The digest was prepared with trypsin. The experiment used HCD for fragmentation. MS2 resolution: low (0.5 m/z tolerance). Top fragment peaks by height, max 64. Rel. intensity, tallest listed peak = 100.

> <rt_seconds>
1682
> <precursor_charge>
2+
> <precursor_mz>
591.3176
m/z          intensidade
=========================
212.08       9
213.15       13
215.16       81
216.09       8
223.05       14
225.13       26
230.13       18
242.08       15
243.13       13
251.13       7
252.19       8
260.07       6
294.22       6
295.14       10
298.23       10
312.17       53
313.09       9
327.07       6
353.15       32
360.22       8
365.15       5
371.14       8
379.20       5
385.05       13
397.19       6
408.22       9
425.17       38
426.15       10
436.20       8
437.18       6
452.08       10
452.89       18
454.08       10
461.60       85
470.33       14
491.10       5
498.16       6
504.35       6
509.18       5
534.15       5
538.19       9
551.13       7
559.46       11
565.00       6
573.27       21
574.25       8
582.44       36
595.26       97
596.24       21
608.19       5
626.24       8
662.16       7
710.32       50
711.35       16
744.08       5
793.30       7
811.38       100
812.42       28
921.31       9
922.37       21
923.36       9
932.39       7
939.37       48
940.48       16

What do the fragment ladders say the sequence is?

Neutral precursor mass: 1180.621 Da, from m/z 591.3176 at charge 2+.

Beginning at water plus a proton (19.018), read the y ions from the C-terminus:
y2 312.17: +293.15 = a gap that may be H + R (this step gives no order)
y3 425.17: +113.00 = L/I
y4 538.19: +113.02 = L/I
y5 595.26: +57.07 = G
y6 710.32: +115.06 = D
y7 811.38: +101.06 = T
y8 939.37: +127.99 = K/Q
Delta (MH+ - last y): 242.26 = a gap that may be E + L/I, or K/Q + N (this step gives no order)

So far the sequence reads [242.26 Da](K/Q)TDGLL[293.15 Da], with masses in place of the unread parts. Each L may be isoleucine.

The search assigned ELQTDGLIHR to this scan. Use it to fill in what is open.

- EL: calculated 242.127, observed 242.26
- HR: calculated 293.160, observed 293.15
Its calculated mass is 1180.620 Da, and the precursor gives 1180.621.

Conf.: very strong
Interpreted peaks: 811.38 y7, 595.26 y5, 215.16 a2, 312.17 y2, 710.32 y6, 939.37 y8, 425.17 y3, 582.44 p-H2O++, 353.15 b3-H2O, 812.42 y7 isotope, 225.13 b2-H2O, 596.24 y5 isotope, 922.37 y8-NH3, 711.35 y6 isotope, 940.48 y8 isotope, 470.33 y8++, 298.23 y5++, 295.14 y2-NH3, 426.15 y3 isotope, 923.36 y8-NH3 isotope, 538.19 y4, 408.22 y3-NH3, 626.24 b6-H2O, 371.14 b3, 793.30 y7-H2O, 397.19 y7-H2O++